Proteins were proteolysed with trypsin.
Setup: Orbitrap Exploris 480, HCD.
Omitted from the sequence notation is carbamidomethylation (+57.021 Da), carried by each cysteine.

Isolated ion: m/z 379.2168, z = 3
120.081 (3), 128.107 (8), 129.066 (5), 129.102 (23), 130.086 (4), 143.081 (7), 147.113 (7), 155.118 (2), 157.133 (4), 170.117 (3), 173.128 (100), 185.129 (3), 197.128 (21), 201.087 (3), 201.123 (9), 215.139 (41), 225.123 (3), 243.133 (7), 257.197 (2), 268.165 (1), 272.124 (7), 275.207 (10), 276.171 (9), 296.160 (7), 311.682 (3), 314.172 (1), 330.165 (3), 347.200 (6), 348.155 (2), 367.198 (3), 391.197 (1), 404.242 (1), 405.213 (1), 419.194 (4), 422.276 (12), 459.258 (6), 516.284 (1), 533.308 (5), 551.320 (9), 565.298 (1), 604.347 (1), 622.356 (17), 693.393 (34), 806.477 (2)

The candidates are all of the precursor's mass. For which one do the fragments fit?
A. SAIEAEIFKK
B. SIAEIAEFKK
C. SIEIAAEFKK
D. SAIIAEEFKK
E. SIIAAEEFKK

The answer is C, SIEIAAEFKK. The b and y ions that match come to 3 for A, 7 for B, 11 for C, 4 for D and 5 for E.

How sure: 99%
Peak assignments: {"a2": 173.128, "int IE-CO": 215.139, "y6": 693.393, "y1-H2O": 129.102, "y5": 622.356, "y3": 422.276, "y2": 275.207, "b2": 201.123, "int FK": 276.171, "y4": 551.320, "int IE": 243.133, "int EIA-H2O": 296.160, "int AA": 143.081, "int AAE": 272.124, "y1": 147.113, "y8-H2O++": 459.258, "y6++": 347.200, "y4-H2O": 533.308, "int AAEF": 419.194, "int IA-CO": 157.133, "y1-NH3": 130.086, "int IE-H2O": 225.123, "y5++": 311.682, "b3": 330.165, "imm. F": 120.081, "int AE": 201.087, "int IA": 185.129, "y7": 806.477, "y2-H2O": 257.197, "int AEF": 348.155, "int EFK": 405.213, "y5-H2O": 604.347, "int EIA": 314.172}